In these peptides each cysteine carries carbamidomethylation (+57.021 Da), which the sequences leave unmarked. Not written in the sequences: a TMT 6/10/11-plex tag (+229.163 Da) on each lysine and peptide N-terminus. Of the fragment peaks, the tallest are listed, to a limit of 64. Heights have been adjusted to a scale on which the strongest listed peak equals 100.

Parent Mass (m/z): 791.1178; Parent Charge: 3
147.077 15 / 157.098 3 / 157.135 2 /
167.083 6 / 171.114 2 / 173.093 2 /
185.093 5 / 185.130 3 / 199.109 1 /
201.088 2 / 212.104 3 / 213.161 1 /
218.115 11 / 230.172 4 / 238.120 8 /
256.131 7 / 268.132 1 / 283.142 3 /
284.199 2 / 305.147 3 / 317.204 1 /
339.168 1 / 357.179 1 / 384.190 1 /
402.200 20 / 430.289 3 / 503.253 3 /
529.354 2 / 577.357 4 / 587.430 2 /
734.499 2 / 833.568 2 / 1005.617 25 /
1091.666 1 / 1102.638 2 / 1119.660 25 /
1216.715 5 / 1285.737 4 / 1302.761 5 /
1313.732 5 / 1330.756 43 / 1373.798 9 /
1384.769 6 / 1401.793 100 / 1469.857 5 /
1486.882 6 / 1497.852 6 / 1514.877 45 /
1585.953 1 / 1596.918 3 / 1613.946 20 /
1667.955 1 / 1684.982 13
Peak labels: y1 147.077; y2 218.115; y3 305.147; y4 402.200; y5 503.253; b1 587.430; b2 734.499; b3 833.568; b5 1005.617; b6 1119.660; b7 1216.715; b8 1330.756; b9 1401.793; b10 1514.877; b11 1613.946; b12 1684.982; y2-NH3 201.088; y4-H2O 384.190; b6-NH3 1102.638; b8-NH3 1313.732; b9-NH3 1384.769; b10-NH3 1497.852; b11-NH3 1596.918; b12-NH3 1667.955; a6 1091.666; a8 1302.761; a9 1373.798; a10 1486.882; a11 1585.953; internal VG 157.098; internal AI-CO 157.135; internal PS-H2O 167.083; internal VA 171.114; internal AT 173.093; internal PS 185.093; internal AI 185.130; internal TP 199.109; internal NP 212.104; internal IV 213.161; internal PSA-H2O 238.120; internal PSA 256.131; internal PNA 283.142; internal AIV 284.199; internal ATPS 357.179; tag ion 230.172
Shortlist:
  KFVGDNPNAIVAIATPSAQ [very strong, 99%]
Molecular formula: C101[13C]8H177N25[15N]2O31 | Theoretical neutral mass: 2370.3313 Da | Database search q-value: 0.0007 | Taxon: Cupriavidus necator | Cleavage: one end was not made by the enzyme | Residues the ladder does not order: G4-D5, I13-A14

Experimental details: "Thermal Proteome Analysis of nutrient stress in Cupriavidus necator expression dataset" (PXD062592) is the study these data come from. The sample was obtained from Cupriavidus necator H16. Conditions of this sample: strain: H16; material: cells. Digestion: trypsin. The instrument was Q Exactive. Peaks come from MaxQuant's processed lists, in which most multiply charged fragments are given as 1+.